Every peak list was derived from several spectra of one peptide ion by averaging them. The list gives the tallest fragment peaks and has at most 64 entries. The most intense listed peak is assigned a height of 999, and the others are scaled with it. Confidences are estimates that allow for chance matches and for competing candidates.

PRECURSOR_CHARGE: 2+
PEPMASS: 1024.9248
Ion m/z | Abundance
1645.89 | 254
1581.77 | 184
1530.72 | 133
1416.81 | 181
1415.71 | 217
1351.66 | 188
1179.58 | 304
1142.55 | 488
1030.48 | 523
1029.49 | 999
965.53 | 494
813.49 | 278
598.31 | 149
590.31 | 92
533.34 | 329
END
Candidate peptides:
1. C(cam)GSVDDTATLSEM(ox)DPGSYK [0.90]
Modified residues: carbamidomethylation on C1 and oxidation on M13; Theoretical neutral mass: 2047.8351 Da; Explained intensity: 71%; Bonds covered: 6 of 18; Order not shown by the fragments: C1-V4, T7-T9, S11-E12, M13-K19
Explained peaks: 813.49: y7; 1029.49: y9; 1142.55: y10; 1415.71: y13; 1530.72: y14; 1645.89: y15; 533.34: y5-H2O; 1030.48: y9 isotope; 1416.81: y13 isotope

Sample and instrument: Material from Zea mays was analysed. The data were collected using HCD fragmentation. Expect fragment mass errors of up to 0.5 m/z.